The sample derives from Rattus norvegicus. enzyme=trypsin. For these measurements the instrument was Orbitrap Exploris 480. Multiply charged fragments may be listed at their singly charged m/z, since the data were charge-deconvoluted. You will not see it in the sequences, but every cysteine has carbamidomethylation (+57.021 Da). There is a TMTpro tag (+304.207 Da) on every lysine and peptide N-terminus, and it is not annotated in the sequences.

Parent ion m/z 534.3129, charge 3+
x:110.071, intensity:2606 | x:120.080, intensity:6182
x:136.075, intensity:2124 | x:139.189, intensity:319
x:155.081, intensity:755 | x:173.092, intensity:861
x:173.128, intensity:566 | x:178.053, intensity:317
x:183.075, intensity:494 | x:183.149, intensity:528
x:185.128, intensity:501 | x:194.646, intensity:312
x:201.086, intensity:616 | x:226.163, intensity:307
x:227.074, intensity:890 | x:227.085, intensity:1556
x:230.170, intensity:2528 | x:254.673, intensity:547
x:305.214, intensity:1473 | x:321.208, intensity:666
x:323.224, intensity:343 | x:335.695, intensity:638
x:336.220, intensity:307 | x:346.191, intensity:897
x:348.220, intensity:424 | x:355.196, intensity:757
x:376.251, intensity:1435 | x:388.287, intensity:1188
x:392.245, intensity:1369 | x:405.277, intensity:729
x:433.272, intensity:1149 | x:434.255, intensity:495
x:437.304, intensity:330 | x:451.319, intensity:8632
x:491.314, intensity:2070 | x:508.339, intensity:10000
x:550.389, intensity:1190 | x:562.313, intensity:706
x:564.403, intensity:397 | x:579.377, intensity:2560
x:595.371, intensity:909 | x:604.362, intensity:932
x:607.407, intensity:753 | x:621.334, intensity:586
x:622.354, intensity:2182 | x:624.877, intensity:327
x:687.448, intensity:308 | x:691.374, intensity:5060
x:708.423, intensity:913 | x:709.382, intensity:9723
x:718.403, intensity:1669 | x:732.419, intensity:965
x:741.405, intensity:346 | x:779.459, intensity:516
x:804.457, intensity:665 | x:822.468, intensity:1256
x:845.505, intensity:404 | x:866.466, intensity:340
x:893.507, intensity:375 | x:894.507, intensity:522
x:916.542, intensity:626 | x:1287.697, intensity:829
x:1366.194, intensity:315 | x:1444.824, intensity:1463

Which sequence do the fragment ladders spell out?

From precursor m/z 534.3129 and charge 3+, the neutral mass comes to 1599.917 Da.

y series, C-terminal residue first, counted from water plus a proton (19.018):
y1 451.319: +432.301 = K(+304.21)
y2 508.339: +57.020 = G
y3 579.377: +71.038 = A
y4 708.423: +129.046 = E
y5 779.459: +71.036 = A
Interval from the last y ion to the full peptide (MH+): 821.47 = an unread stretch

The b ions, taken from the N-terminus, build up from a proton (1.007):
b1 392.245: +391.238 = S with the terminal +304.21
b2 491.314: +99.069 = V
b3 622.354: +131.040 = M
b4 709.382: +87.028 = S
b5 822.468: +113.086 = L/I
b6 893.507: +71.039 = A

Peptide: SVMSLAEAGK | calculated mass: 1599.915 Da. Note that the steps do not separate L from I.

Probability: 99%
Assigned peaks: {"508.339": "y2", "709.382": "b4", "451.319": "y1", "691.374": "b4-H2O", "579.377": "y3", "622.354": "b3", "491.314": "b2", "305.214": "intact tag", "392.245": "b1", "822.468": "b5", "708.423": "y4", "173.092": "internal AE-CO", "804.457": "b5-H2O", "201.086": "internal AE", "254.673": "y2(2+)", "779.459": "y5", "185.128": "internal LA", "183.075": "internal AE-H2O", "893.507": "b6", "226.163": "y1(2+)"}